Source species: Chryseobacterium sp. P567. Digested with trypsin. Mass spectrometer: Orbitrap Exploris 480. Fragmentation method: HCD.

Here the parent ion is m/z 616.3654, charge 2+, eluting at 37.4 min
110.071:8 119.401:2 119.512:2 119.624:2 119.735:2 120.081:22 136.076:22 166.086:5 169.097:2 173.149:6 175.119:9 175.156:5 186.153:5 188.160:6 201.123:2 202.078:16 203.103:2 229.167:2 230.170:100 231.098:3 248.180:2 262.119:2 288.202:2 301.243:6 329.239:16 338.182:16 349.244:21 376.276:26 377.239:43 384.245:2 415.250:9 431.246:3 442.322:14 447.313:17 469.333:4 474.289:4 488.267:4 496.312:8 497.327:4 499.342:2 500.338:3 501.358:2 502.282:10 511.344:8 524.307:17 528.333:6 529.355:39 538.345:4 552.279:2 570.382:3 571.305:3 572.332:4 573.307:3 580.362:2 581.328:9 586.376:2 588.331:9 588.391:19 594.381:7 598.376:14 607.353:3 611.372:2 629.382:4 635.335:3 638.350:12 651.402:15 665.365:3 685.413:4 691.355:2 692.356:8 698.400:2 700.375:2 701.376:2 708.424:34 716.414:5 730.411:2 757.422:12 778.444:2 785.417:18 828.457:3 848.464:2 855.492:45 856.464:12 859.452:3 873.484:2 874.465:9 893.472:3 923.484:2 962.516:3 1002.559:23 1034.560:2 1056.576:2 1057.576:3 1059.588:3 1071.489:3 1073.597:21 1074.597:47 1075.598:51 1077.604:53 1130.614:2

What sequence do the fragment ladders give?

Converting the precursor at m/z 616.3654 (2+) to neutral mass gives 1230.716 Da.

The y-ion series, read from the C-terminus, with a start of 19.018 (water plus a proton):
y1 376.276: +357.258 = K(+229.16)
y2 447.313: +71.037 = A
y3 594.381: +147.068 = F
y4 651.402: +57.021 = G
y5 708.424: +57.022 = G
y6 855.492: +147.068 = F
End of the y ladder to MH+: 376.23 = F with the terminal +229.16

b ions read from the N-terminal end; the starting point is a proton (1.007):
b1 377.239: +376.232 = F with the terminal +229.16
b2 524.307: +147.068 = F
b3 581.328: +57.021 = G
b4 638.350: +57.022 = G
b5 785.417: +147.067 = F
Gap from the last b ion to MH+ - H2O: 428.30 = maybe A + K(+229.16); order not shown

Peptide match (tmt)-FFGGFAK(tmt); calc. mass 1230.717 Da.

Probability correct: 0.99
Fragment assignments:
ion	m/z
y1	376.276
y2	447.313
y3	594.381
y4	651.402
y5	708.424
y6	855.492
b1	377.239
b2	524.307
b3	581.328
b4	638.350
b5	785.417
a1	349.244
a2	496.312
a5	757.422
int(FGG)	262.119
imm. F	120.081
tag ion	230.170